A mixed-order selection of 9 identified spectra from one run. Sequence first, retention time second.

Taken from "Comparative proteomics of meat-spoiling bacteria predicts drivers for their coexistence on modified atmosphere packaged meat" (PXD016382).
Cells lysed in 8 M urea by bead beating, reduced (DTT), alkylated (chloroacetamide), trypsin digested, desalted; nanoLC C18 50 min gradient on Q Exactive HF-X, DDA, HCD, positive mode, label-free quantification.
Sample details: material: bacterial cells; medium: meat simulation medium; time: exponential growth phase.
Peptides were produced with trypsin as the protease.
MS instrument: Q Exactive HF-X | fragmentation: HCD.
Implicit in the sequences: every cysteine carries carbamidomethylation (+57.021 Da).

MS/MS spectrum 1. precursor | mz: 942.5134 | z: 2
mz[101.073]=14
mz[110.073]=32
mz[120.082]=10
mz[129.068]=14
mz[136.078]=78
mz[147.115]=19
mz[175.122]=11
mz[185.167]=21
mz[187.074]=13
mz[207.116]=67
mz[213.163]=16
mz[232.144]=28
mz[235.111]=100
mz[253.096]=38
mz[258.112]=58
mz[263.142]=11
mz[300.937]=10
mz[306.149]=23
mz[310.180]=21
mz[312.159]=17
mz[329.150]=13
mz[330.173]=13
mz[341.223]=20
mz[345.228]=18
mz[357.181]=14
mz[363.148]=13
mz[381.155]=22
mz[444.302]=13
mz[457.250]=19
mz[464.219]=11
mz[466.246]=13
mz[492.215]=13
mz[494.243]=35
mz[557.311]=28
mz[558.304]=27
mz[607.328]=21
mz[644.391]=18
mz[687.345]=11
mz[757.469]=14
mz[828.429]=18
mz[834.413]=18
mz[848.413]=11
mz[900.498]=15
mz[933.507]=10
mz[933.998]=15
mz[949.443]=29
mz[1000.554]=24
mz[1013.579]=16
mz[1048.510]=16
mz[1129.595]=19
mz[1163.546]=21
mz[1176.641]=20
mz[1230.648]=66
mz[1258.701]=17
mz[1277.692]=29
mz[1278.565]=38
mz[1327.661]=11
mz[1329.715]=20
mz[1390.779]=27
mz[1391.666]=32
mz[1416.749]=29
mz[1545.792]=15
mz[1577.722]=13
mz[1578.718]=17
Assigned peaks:
m/z 101.073: Imm-Q
m/z 110.073: Imm-H
m/z 136.078: Imm-Y
m/z 175.122: y1+
m/z 253.096: b2+
m/z 357.181: int DQI
m/z 363.148: b3-H2O+
m/z 381.155: b3+
m/z 466.246: a4+
m/z 494.243: b4+
m/z 557.311: y5+
m/z 607.328: b5+
m/z 900.498: y8+
m/z 933.507: precursor-H2O++
m/z 933.998: precursor-NH3++
m/z 1013.579: y9+
m/z 1176.641: y10+
m/z 1277.692: y11+
m/z 1390.779: y12+
Best hit: HDQILTYIETLPVGER
Estimated probability: 0.99
RT: 56.4 min

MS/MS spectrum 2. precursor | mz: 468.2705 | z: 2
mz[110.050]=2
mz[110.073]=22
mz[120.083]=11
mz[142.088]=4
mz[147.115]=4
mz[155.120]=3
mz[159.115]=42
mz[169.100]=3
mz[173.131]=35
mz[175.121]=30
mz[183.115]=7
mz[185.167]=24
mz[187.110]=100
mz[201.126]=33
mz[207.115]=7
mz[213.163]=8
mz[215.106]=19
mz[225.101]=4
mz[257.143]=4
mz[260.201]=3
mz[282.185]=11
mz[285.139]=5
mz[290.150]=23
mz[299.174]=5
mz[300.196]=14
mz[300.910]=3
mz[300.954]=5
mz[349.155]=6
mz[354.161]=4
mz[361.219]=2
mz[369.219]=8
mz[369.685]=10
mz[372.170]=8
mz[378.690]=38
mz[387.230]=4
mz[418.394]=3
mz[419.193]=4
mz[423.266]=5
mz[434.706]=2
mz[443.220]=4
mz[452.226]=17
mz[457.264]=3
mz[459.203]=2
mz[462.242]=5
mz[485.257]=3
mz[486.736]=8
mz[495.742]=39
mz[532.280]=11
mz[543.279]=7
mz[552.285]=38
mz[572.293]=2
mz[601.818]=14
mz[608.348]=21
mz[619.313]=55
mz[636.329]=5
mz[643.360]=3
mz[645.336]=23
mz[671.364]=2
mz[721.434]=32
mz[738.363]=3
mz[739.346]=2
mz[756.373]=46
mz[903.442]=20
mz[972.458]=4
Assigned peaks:
m/z 147.115: y1+
m/z 187.110: a2+
m/z 215.106: b2+
m/z 260.201: y2+
m/z 299.174: int LGQ
m/z 300.196: a3+
m/z 349.155: int GQY
m/z 361.219: y6++
m/z 423.266: y3+
m/z 462.242: int LGQY
m/z 608.348: y5+
m/z 721.434: y6+
Best hit: DVLGQYLK
Estimated probability: 0.95
Likely interfering peptide: ISVISFHSLEDR (3+), giving y1+ 175.121, b2+ 201.126, y2+ 290.150, y3+ 419.193, y4+ 532.280, y5+ 619.313, y6+ 756.373, y7+ 903.442
RT: 49.1 min

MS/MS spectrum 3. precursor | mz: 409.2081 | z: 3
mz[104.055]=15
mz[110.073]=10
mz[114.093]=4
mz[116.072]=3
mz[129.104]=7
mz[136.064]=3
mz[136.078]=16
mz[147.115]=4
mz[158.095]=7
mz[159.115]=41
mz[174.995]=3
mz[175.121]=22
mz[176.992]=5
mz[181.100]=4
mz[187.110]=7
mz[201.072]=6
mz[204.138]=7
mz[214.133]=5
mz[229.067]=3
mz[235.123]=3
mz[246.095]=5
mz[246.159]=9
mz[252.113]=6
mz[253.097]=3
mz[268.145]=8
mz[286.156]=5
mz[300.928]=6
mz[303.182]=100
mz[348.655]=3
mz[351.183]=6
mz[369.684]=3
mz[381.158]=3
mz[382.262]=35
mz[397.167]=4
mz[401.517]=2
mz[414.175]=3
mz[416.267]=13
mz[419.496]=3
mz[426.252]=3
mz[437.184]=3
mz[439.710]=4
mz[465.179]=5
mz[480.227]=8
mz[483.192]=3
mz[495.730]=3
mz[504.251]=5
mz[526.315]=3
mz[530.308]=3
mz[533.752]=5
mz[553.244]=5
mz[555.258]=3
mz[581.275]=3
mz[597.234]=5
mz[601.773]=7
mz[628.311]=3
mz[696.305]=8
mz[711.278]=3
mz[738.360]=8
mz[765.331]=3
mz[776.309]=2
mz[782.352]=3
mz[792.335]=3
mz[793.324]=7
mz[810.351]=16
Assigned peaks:
m/z 110.073: Imm-H
m/z 158.095: y1-NH3+
m/z 175.121: y1+
m/z 246.159: y2+
m/z 252.113: int NH
m/z 286.156: y3-NH3+
m/z 303.182: y3+
m/z 348.655: b6++
m/z 351.183: b3+
m/z 381.158: int NHE
m/z 397.167: b7-NH3++
m/z 416.267: y4+
m/z 480.227: b4+
m/z 483.192: int HETD
m/z 530.308: y5+
m/z 555.258: y10-NH3++
m/z 581.275: b5+
m/z 628.311: y6-NH3+
m/z 696.305: b6+
m/z 782.352: a7+
m/z 792.335: b7-H2O+
m/z 793.324: b7-NH3+
m/z 810.351: b7+
Best hit: VNHETDNIGAR
Estimated probability: 0.99
RT: 23.2 min

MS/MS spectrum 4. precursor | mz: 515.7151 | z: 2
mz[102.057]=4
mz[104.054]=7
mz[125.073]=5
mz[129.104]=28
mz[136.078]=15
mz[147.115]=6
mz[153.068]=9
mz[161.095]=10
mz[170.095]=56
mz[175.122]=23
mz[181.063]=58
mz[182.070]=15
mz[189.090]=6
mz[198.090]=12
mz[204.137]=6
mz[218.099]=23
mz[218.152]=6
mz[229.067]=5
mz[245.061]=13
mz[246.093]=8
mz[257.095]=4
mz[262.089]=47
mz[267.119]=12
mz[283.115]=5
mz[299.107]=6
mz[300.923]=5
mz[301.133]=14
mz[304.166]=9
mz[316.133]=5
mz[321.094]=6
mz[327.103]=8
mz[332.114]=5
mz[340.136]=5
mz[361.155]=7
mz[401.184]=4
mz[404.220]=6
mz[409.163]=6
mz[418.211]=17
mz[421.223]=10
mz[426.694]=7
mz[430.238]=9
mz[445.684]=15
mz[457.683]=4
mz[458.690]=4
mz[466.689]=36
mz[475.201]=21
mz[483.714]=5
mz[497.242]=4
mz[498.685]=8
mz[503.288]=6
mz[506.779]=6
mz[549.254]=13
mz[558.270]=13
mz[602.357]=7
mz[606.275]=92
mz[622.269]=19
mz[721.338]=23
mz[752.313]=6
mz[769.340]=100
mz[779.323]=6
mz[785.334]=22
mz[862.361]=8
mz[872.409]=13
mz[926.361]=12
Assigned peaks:
m/z 102.057: Imm-E
m/z 104.054: Imm-M
m/z 136.078: Imm-Y
m/z 175.122: y1+
m/z 198.090: b2-CH4SO+
m/z 245.061: b2-NH3+
m/z 262.089: b2+
m/z 304.166: y2+
m/z 361.155: b3-CH4SO+
m/z 401.184: y3-NH3+
m/z 418.211: y3+
m/z 426.694: y7-CH4SO++
m/z 458.690: y7++
m/z 483.714: precursor-CH4SO++
m/z 549.254: y4+
m/z 606.275: y5+
m/z 752.313: y6-NH3+
m/z 769.340: y6+
Best hit: NM(ox)YGMNER
Estimated probability: 0.99
RT: 27.5 min

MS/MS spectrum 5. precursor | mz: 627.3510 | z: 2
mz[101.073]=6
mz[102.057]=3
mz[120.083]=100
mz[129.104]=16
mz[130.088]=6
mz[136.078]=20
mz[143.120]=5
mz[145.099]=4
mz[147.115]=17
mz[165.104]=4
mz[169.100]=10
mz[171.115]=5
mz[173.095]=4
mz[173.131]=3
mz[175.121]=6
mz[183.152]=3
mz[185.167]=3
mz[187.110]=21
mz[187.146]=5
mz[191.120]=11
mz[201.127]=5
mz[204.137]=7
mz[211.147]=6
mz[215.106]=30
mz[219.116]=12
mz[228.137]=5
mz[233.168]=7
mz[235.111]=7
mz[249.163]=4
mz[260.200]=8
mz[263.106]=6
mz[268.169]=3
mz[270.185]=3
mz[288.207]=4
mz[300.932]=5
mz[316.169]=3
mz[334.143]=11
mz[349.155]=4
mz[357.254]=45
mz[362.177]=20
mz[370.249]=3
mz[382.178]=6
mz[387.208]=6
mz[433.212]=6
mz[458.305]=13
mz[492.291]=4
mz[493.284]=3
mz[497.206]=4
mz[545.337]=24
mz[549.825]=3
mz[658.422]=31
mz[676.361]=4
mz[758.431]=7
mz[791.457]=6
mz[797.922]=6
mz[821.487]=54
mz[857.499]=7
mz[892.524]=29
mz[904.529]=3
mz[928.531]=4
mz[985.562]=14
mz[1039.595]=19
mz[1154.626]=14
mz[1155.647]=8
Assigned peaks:
m/z 120.083: Imm-F
m/z 129.104: y1-H2O+
m/z 130.088: y1-NH3+
m/z 136.078: Imm-Y
m/z 147.115: y1+
m/z 173.131: int LS-CO
m/z 183.152: int PL-CO
m/z 187.110: a2+
m/z 191.120: int FA-CO
m/z 201.127: int LS
m/z 211.147: int PL
m/z 215.106: b2+
m/z 219.116: int FA
m/z 235.111: int AY
m/z 260.200: y2+
m/z 263.106: int DF
m/z 334.143: int DFA
m/z 357.254: y3+
m/z 362.177: b3+
m/z 433.212: b4+
m/z 458.305: y4+
m/z 497.206: int DFAY
m/z 545.337: y5+
m/z 658.422: y6+
m/z 821.487: y7+
m/z 892.524: y8+
m/z 1039.595: y9+
m/z 1154.626: y10+
Best hit: VDFAYLSTPLK
Estimated probability: 0.99
RT: 54.5 min

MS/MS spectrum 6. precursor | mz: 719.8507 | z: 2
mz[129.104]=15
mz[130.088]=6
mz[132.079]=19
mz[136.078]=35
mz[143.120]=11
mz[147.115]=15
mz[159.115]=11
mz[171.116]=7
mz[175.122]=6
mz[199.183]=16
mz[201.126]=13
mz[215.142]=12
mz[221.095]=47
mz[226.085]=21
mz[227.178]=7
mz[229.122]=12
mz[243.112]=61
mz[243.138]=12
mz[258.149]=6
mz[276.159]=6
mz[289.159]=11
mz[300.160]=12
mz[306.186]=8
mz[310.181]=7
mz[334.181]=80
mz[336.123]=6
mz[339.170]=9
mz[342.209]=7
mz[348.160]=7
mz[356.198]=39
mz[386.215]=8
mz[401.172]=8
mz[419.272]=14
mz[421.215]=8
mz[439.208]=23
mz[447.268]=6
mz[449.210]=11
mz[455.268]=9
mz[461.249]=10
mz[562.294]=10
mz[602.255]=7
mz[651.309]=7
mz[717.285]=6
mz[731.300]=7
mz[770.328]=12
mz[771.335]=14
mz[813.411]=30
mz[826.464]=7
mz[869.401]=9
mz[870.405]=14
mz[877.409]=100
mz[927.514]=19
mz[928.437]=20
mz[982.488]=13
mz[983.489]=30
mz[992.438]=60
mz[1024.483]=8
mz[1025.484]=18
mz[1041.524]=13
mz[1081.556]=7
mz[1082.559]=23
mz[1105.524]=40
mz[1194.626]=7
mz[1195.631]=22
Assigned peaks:
m/z 129.104: y1-H2O+
m/z 130.088: y1-NH3+
m/z 136.078: Imm-Y
m/z 147.115: y1+
m/z 221.095: b2+
m/z 258.149: y2-H2O+
m/z 276.159: y2+
m/z 306.186: a3+
m/z 334.181: b3+
m/z 342.209: int IID
m/z 419.272: a4+
m/z 439.208: y7++
m/z 447.268: b4+
m/z 562.294: b5+
m/z 602.255: int PEM(ox)EV
m/z 651.309: y5+
m/z 731.300: int PEM(ox)EVE
m/z 813.411: y7-CH4SO+
m/z 877.409: y7+
m/z 928.437: y8-CH4SO+
m/z 992.438: y8+
m/z 1041.524: y9-CH4SO+
m/z 1105.524: y9+
Best hit: YGIIDPEM(ox)EVEK
Estimated probability: 0.99
Likely interfering peptide: NQLVLVSEDEYK (2+), giving b2+ 243.112, y2+ 310.181, b3+ 356.198, b4+ 455.268, y6+ 770.328, y7+ 869.401, y8+ 982.488, y9+ 1081.556
RT: 45.6 min

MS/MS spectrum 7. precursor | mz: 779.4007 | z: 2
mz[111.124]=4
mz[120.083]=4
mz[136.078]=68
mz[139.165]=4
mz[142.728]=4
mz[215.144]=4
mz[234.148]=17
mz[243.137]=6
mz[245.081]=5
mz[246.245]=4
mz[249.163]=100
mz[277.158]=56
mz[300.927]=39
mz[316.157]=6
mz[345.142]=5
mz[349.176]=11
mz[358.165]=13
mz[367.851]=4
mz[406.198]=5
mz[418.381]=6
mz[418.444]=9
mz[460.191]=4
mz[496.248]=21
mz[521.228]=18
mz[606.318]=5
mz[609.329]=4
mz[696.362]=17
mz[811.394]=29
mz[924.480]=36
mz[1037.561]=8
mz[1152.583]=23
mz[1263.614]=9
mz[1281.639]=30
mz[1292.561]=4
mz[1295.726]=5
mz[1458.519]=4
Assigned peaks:
m/z 120.083: Imm-F
m/z 136.078: Imm-Y
m/z 215.144: int LE-CO
m/z 234.148: y2+
m/z 243.137: int LE
m/z 245.081: int ED
m/z 249.163: a2+
m/z 277.158: b2+
m/z 316.157: int LDS
m/z 349.176: y3+
m/z 358.165: int LED
m/z 406.198: b3+
m/z 496.248: y4+
m/z 521.228: b4+
m/z 609.329: y5+
m/z 696.362: y6+
m/z 811.394: y7+
m/z 924.480: y8+
m/z 1037.561: y9+
m/z 1152.583: y10+
m/z 1263.614: y11-H2O+
m/z 1281.639: y11+
Best hit: YLEDILDSIFDSK
Estimated probability: 0.99
RT: 68.9 min

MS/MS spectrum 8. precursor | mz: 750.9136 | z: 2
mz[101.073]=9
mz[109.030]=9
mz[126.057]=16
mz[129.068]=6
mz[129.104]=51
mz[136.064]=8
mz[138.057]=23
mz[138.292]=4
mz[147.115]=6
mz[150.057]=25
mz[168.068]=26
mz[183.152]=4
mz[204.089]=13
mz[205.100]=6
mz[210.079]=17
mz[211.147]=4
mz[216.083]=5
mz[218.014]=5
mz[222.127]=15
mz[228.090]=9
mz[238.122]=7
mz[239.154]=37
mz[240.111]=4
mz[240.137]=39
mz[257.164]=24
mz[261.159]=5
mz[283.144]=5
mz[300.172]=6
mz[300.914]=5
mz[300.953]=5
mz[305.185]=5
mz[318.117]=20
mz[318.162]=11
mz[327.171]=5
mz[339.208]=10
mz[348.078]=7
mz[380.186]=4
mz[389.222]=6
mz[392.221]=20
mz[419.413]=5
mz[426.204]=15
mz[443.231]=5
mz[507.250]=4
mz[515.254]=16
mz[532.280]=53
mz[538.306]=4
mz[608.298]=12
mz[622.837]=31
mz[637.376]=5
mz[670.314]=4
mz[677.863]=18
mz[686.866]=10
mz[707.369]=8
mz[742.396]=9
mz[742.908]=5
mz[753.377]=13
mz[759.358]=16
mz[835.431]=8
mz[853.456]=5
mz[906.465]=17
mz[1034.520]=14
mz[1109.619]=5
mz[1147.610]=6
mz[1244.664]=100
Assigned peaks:
m/z 101.073: Imm-Q
m/z 129.104: y1-H2O+
m/z 147.115: y1+
m/z 183.152: int PL-CO
m/z 211.147: int PL
m/z 239.154: b2-H2O+
m/z 240.137: b2-NH3+
m/z 257.164: b2+
m/z 305.185: y3+
m/z 339.208: int QPL
m/z 389.222: b7-NH3++
m/z 392.221: y4+
m/z 507.250: y5+
m/z 538.306: int PLQAQ
m/z 608.298: y6+
m/z 622.837: y12++
m/z 637.376: int PLQAQV
m/z 677.863: b13++
m/z 686.866: y13++
m/z 707.369: y7+
m/z 742.396: precursor-NH3++
m/z 835.431: y8+
m/z 906.465: y9+
m/z 1034.520: y10+
m/z 1109.619: b10+
m/z 1147.610: y11+
m/z 1244.664: y12+
Best hit: KQPLQAQVTDSGTK
Estimated probability: 0.99
RT: 27.7 min

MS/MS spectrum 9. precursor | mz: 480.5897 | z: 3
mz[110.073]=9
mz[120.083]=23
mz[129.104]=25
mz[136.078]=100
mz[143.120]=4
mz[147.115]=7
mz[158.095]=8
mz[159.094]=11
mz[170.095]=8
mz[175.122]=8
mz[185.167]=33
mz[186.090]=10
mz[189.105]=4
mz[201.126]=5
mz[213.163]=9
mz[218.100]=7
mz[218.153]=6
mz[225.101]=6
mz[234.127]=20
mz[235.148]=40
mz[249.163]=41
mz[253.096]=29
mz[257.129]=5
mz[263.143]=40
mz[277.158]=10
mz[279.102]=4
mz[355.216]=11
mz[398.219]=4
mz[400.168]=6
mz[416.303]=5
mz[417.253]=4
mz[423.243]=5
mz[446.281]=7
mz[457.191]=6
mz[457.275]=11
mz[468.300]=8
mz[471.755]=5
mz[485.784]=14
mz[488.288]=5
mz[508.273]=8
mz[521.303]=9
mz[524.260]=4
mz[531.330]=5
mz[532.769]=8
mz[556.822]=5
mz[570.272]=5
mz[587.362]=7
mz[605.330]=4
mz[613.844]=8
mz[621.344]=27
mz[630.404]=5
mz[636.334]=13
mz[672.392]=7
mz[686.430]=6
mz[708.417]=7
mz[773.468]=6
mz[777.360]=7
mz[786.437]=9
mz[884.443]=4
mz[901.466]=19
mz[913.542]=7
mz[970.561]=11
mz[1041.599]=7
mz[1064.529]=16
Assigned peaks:
m/z 110.073: Imm-H
m/z 120.083: Imm-F
m/z 129.104: y1-H2O+
m/z 136.078: Imm-Y
m/z 147.115: y1+
m/z 201.126: y2-NH3+
m/z 218.153: y2+
m/z 235.148: a2+
m/z 249.163: int YI-CO
m/z 263.143: b2+
m/z 277.158: int YI
m/z 279.102: int YD
m/z 355.216: y3+
m/z 468.300: y4+
m/z 524.260: y9-NH3++
m/z 532.769: y9++
m/z 672.392: y6+
m/z 786.437: y7+
m/z 884.443: y8-NH3+
m/z 901.466: y8+
m/z 1064.529: y9+
Best hit: VYIYDNGFLHAK
Estimated probability: 0.99
RT: 46.4 min